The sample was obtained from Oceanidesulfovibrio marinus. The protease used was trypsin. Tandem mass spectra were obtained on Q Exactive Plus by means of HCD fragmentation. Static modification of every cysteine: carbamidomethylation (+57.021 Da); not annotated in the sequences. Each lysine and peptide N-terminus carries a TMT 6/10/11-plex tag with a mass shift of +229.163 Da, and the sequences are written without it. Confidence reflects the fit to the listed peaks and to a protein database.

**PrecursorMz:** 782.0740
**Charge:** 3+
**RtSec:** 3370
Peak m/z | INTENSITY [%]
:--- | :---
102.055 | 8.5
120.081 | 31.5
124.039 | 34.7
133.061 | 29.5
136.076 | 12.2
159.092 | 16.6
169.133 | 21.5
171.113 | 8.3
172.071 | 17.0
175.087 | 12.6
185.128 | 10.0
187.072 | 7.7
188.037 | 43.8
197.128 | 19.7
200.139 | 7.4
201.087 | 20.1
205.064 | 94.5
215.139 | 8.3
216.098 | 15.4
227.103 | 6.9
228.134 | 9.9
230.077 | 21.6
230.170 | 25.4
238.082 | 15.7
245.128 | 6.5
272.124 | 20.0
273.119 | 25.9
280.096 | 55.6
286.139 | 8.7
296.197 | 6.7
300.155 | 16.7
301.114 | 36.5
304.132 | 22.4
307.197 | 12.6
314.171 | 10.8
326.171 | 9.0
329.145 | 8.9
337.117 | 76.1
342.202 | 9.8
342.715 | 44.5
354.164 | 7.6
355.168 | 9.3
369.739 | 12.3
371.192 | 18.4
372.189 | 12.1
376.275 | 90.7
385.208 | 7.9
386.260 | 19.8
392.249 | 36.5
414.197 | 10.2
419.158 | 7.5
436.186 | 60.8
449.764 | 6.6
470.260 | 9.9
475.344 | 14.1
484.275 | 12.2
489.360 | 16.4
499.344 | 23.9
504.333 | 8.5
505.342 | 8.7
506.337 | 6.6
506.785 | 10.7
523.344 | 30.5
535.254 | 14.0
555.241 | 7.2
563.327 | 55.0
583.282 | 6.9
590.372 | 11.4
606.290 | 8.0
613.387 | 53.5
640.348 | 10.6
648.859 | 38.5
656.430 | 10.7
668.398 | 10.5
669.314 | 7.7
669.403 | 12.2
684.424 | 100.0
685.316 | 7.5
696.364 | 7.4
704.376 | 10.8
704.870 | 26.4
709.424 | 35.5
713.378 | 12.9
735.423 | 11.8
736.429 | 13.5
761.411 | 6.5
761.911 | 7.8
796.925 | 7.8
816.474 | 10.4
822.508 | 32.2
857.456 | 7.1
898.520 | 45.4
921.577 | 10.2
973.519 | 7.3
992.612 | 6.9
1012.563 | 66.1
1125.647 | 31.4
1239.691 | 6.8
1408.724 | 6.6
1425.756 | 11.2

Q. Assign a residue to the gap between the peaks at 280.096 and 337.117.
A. A residue mass of 57.021, that of glycine (G), matches the observed gap of 57.021.

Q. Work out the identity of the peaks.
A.
mz,ion
133.061,y1
280.096,y2
337.117,y3
436.186,y4
535.254,y5
606.290,y6
386.260,b2
499.344,b3
613.387,b4
684.424,b5
898.520,b7
1012.563,b8
1125.647,b9
1239.691,b10
1425.756,b12
216.098,y2-64
273.119,y3-64
372.189,y4-64
419.158,y4-17
1408.724,b12-17
656.430,a5
272.124,int(AEA)
286.139,int(AVD)
300.155,int(GEI)
301.114,int(NGE)
304.132,int(VGM[Oxidation])
314.171,int(EIA)
329.145,int(VDN)
371.192,int(GEIA)
385.208,int(IAEA)
414.197,int(INGE)
102.055,E immonium
230.170,tag ion

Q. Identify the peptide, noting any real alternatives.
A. GVLNAVDNINGEIAEAVVGM[Oxidation]N (high)

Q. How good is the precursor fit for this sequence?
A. Calc. m/z 782.0720, error +2.5 ppm.